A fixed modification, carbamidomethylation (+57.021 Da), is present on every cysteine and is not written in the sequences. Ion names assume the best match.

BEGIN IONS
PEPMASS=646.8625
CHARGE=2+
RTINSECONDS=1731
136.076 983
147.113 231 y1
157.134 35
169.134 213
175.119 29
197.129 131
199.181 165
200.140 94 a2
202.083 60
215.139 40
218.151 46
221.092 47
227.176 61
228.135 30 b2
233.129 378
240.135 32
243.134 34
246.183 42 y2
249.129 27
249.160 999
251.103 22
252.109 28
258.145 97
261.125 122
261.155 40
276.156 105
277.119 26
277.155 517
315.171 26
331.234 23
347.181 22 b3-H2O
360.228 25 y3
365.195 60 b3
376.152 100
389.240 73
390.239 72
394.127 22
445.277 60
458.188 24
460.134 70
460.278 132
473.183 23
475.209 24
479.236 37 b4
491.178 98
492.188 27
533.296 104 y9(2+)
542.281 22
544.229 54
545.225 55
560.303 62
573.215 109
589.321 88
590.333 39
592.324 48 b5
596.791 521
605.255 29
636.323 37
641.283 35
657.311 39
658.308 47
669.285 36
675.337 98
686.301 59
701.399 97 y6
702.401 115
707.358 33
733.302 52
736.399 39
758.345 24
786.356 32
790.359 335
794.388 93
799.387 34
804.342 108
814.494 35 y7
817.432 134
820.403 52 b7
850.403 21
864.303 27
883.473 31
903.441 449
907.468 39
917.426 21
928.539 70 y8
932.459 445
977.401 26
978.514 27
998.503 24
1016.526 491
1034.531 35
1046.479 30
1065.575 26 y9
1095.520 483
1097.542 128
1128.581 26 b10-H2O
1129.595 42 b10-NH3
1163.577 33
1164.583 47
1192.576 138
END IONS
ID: NLHNLPMLNVK (0.90)
Calculated mass: 1291.7071 Da
Mass error: +2.6 ppm
Explained intensity: 10%
Cleavages seen: 8 of 10
Neutral mass: 1291.710 Da
Probably co-isolated: VPYDDLEALEK, 2+, precursor 646.33. Ions: 197.129: b2, 276.156: y2, 389.240: y3, 460.278: y4, 589.321: y5, 702.401: y6, 817.432: y7, 932.459: y8, 1095.520: y9, 1192.576: y10

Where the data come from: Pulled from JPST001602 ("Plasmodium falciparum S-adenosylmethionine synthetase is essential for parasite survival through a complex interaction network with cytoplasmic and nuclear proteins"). Sample details: organism: Plasmodium falciparum; strain: NF54; extract: streptavidin pull-down of biotinylated proteins; method: nanoLC-MS/MS Orbitrap Exploris 480 DDA positive mode. The sample was digested using trypsin. MS2 fragmentation method: HCD.